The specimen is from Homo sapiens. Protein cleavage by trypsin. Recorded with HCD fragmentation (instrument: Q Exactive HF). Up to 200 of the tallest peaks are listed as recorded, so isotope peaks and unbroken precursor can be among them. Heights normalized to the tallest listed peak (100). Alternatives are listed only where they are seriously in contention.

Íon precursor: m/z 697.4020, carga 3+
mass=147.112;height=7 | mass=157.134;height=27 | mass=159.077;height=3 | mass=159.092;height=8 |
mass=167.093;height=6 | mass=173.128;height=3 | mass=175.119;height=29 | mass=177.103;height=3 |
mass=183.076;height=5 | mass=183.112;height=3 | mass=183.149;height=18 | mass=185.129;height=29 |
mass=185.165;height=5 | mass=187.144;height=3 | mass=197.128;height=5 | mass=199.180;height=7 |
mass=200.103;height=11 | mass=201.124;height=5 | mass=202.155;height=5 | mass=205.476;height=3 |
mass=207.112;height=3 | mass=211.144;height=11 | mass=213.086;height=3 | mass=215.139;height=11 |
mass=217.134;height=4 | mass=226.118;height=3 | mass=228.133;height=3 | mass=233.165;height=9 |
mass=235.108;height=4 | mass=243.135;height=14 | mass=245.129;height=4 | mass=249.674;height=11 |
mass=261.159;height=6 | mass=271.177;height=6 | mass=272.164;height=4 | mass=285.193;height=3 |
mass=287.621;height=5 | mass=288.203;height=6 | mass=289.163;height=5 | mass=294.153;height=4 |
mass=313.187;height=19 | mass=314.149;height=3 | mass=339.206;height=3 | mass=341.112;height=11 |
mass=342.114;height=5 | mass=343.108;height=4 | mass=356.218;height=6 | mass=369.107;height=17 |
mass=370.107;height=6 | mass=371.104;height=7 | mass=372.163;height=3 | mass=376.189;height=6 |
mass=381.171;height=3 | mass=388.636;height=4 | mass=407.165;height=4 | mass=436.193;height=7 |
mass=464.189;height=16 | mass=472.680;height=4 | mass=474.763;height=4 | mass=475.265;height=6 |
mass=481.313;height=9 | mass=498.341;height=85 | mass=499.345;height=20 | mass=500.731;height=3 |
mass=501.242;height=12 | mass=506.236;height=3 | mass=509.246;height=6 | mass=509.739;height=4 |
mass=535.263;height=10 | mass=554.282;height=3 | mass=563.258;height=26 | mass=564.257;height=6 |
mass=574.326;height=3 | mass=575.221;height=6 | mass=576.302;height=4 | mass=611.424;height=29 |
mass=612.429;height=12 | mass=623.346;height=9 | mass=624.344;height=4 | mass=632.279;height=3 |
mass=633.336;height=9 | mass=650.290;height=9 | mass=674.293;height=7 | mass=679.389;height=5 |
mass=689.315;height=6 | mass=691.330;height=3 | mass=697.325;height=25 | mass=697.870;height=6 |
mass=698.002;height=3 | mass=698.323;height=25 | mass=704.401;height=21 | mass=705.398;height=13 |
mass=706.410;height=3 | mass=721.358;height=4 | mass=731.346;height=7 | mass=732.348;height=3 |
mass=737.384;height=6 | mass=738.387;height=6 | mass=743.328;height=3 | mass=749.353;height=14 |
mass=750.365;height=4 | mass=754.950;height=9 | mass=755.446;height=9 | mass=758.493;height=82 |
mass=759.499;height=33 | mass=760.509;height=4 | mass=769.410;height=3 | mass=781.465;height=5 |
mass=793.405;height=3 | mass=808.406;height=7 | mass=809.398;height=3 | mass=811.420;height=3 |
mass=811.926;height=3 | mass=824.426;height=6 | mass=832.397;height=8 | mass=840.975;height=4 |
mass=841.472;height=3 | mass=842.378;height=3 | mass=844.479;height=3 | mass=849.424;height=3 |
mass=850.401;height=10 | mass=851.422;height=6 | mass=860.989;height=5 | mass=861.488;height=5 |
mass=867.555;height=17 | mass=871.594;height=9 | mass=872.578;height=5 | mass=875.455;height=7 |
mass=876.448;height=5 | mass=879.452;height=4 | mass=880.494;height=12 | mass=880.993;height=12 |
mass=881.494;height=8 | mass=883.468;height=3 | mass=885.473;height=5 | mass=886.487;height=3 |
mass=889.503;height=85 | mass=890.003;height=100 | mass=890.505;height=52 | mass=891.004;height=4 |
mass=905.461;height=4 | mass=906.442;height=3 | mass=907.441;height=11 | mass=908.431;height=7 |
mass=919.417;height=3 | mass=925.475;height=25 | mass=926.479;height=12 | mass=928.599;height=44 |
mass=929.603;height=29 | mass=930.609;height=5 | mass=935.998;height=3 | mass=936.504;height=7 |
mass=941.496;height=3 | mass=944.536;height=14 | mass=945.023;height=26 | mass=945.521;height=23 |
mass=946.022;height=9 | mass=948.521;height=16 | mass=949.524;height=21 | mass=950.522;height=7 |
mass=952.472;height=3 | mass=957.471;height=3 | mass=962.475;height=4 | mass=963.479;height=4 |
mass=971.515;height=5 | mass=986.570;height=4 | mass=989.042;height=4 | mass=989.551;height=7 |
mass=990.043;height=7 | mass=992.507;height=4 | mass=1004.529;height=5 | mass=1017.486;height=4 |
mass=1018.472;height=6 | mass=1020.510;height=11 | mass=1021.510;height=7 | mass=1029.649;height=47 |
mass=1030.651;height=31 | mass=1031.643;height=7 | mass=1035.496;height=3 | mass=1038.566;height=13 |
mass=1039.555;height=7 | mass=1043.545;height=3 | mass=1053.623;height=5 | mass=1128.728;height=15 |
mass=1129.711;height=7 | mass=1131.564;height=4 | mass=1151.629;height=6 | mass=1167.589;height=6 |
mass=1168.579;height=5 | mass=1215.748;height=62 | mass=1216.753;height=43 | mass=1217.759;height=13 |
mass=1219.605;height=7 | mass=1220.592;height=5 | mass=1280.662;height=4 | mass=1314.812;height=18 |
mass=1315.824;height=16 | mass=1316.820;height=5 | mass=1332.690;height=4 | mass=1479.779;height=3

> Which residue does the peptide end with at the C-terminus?
It is arginine (R).

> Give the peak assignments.
ion	m/z
y1 +R	175.119
y2 +L	288.203
y4 +PI	498.341
y4++	249.674
y5 +L	611.424
y6 +F	758.493
y8 +GI	928.599
y9 +T	1029.649
y11 +SV	1215.748
y12 +V	1314.812
y13++ +H(cam)	754.950
y15++ +GD	840.975
y16++ +P	889.503
y18++ +AQ	989.042
b2 +IA	185.129
b3 +Q	313.187
b9	962.475
b12 +VTG	1219.605
b13 +I	1332.690
y2-NH3	271.177
y4-NH3	481.313
y16-H2O++	880.494
y17-NH3++	945.023
b18-H2O++	949.524
a2	157.134
a3	285.193
int. TG	159.077
int. VT-CO	173.128
int. VT-H2O	183.112
int. LP-CO	183.149
int. AQ	200.103
int. VT	201.124
int. LP	211.144
int. QP	226.118
int. IF-CO	233.165
int. IF	261.159
int. PGDH(cam)	464.189
int. PGDH(cam)V	563.258
int. PGDH(cam)VS	650.290
y4 iso1	499.345
int. PGDH(cam)V iso1	564.257
y5 iso1	612.429
y13++ iso1	755.446
y6 iso1	759.499
y6 iso2	760.509
y15++ iso1	841.472
y16-H2O++ iso1	880.993
y16-H2O++ iso2	881.494
y16++ iso1	890.003
y16++ iso2	890.505
y16++ iso3	891.004
y8 iso1	929.603
y8 iso2	930.609
y17-NH3++ iso1	945.521
y17-NH3++ iso2	946.022
b9 iso1	963.479
y18++ iso1	989.551
y18++ iso2	990.043
y9 iso1	1030.651
y11 iso1	1216.753
y11 iso2	1217.759
y12 iso1	1315.824
y12 iso2	1316.820

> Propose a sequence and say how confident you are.
IAQPGDH(cam)VSVTGIFLPILR
Conf.: strong, 85%
Could also be: none found

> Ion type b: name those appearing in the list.
b2, b3, b9, b12 and b13.

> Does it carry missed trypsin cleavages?
It has none.

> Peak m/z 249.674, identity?
m/z 249.674 is identified as y4++, representing the last 4 residues (PILR), charge 2+.

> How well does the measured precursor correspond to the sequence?
Compared with the calculated m/z (697.3967), the error amounts to +7.5 ppm.